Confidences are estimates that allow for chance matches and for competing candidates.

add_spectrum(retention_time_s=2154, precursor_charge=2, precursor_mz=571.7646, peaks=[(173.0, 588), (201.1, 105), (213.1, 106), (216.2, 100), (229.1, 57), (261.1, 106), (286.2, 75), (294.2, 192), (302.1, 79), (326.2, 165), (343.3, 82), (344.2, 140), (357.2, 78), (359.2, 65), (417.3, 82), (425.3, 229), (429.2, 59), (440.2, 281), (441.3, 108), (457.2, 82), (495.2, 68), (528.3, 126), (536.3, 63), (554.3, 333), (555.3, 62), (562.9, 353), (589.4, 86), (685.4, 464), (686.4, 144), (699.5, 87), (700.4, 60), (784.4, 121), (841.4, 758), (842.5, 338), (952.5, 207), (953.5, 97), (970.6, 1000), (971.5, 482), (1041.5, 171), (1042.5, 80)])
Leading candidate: TAEGVMEMFK
ID confidence: 99%
PTMs: none
Chemical formula: C49H79N11O16S2
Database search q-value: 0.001
Observed mass: 1141.515 Da
Order not fixed by the main ion series: F9-K10
Ion assignments: b2 = 173.0, y2 = 294.2, b3 = 302.1, y5²⁺ = 343.3, b4 = 359.2, y3 = 425.3, b5-H2O = 440.2, b5-H2O 13C = 441.3, y4-H2O = 536.3, y4 = 554.3, y4 13C = 555.3, precursor-H2O²⁺ = 562.9, b6 = 589.4, y5 = 685.4, y5 13C = 686.4, y6 = 784.4, y7 = 841.4, y7 13C = 842.5, y8-H2O = 952.5, y8-H2O 13C = 953.5, y8 = 970.6, y8 13C = 971.5, y9 = 1041.5, y9 13C = 1042.5

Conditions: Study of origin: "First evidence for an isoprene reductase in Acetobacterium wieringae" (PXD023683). The digesting enzyme was trypsin. The fragmentation method was HCD, and the measurements were made on Orbitrap Fusion Lumos. Low-resolution MS/MS; allow 0.5 m/z on fragment masses.